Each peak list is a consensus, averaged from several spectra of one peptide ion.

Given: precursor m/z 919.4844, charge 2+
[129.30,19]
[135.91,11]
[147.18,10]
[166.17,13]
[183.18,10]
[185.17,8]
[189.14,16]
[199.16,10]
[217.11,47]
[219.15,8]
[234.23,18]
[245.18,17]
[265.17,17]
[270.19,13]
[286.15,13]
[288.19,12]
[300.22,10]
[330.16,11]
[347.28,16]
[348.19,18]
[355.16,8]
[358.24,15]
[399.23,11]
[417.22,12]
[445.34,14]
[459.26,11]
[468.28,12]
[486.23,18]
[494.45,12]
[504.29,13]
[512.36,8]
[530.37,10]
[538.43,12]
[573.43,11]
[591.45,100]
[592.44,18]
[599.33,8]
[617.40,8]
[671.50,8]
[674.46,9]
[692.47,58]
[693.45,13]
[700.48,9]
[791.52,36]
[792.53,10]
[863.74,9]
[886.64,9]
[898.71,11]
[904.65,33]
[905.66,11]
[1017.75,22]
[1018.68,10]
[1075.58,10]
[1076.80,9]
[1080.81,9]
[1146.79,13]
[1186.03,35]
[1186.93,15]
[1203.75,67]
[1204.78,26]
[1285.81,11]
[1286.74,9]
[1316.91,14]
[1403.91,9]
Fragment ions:
147.18 → y1+ +K
234.23 → y2+ +S
347.28 → y3+ +L
494.45 → y4+ +F
591.45 → y5+ +P
692.47 → y6+ +T
791.52 → y7+ +V
904.65 → y8+ +L
1017.75 → y9+ +L
1146.79 → y10+ +E
1203.75 → y11+ +G
1316.91 → y12+ +I
1403.91 → y13+ +S
217.11 → b2+ +SE
348.19 → b3+ +M
573.43 → y5-H2O+
886.64 → y8-H2O+
199.16 → b2-H2O+
330.16 → b3-H2O+
417.22 → b4-H2O+
504.29 → b5-H2O+
617.40 → b6-H2O+
189.14 → a2+
674.46 → y6-H2O+ or b7-H2O+
592.44 → y5+ 13C
693.45 → y6+ 13C
792.53 → y7+ 13C
905.66 → y8+ 13C
1018.68 → y9+ 13C
1204.78 → y11+ 13C
Candidate: SEMSSIGELLVTPFLSK (99%)
Elemental formula: C82H136N18O27S
Matched intensity: 62%
Residues whose order the peaks leave open: S1-E2

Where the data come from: The sample was taken from Zea mays. The method of fragmentation was HCD. Expect fragment mass errors of up to 0.5 m/z.